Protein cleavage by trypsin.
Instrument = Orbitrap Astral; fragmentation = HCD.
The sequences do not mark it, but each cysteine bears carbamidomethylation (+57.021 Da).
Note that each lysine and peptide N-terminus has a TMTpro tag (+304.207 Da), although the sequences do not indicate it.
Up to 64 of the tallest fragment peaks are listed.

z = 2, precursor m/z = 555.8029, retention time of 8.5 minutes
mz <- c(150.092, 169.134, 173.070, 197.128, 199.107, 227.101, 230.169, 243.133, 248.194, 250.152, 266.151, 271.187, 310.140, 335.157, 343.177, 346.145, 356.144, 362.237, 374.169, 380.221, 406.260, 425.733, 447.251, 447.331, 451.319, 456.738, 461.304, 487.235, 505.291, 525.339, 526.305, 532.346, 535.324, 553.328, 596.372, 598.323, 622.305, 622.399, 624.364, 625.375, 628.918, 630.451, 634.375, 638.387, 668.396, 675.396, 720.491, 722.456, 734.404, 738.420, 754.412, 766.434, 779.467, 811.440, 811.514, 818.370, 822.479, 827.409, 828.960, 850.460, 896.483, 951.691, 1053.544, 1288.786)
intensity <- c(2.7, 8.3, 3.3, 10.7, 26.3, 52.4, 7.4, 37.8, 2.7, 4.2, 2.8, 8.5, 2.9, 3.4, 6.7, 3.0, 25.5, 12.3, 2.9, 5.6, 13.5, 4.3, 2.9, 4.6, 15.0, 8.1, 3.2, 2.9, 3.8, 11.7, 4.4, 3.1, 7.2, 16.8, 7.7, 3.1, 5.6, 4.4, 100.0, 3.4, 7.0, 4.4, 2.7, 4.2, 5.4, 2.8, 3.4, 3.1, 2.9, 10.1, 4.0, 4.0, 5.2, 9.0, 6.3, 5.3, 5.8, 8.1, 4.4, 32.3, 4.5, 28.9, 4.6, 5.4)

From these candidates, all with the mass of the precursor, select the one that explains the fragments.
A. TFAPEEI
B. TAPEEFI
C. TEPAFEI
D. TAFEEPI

Select A (TFAPEEI).

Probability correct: 0.85
Fragment annotation: 243.13 y2-H2O | 356.14 internal PEE | 406.26 b1 | 487.24 y4 | 553.33 b2 | 596.37 a3 | 624.36 b3 | 850.46 b5